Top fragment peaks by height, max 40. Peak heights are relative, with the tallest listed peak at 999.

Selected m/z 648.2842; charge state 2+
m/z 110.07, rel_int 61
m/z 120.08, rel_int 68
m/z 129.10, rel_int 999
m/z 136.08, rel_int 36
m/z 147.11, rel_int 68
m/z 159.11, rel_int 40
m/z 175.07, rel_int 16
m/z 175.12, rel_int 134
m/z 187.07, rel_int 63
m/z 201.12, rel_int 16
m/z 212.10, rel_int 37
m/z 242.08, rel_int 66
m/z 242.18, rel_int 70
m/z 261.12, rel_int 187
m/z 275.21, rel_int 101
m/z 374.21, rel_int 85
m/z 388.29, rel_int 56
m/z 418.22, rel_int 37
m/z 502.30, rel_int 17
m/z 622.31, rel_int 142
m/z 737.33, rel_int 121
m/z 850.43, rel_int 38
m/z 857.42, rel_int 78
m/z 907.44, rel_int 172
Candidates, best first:
1) DSGEGLDGFGWR, probability 0.99
Chemical formula: C56H78N16O20; Theoretical neutral mass: 1294.5578 Da; Bond coverage: 6 of 11; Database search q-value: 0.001; Precursor neutral mass: 1294.554 Da
Ion assignments: imm. F (120.08); a2 (175.07); y1 (175.12); b3-H2O (242.08); y3 (418.22); y5 (622.31); y6 (737.33); y7 (850.43); y8 (907.44)

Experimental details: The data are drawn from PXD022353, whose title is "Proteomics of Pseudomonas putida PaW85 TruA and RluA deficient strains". The sample under study is from Pseudomonas putida KT2440. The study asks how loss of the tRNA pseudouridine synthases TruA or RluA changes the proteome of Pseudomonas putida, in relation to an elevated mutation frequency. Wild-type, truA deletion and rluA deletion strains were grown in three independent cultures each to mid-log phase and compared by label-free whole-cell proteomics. The sample: strain: PaW85 (KT2440 isogenic); material: whole cells; genotype: wild type; medium: M9 glucose + casamino acids; time: mid-log phase. The digesting enzyme was trypsin. The data come from LTQ Orbitrap XL.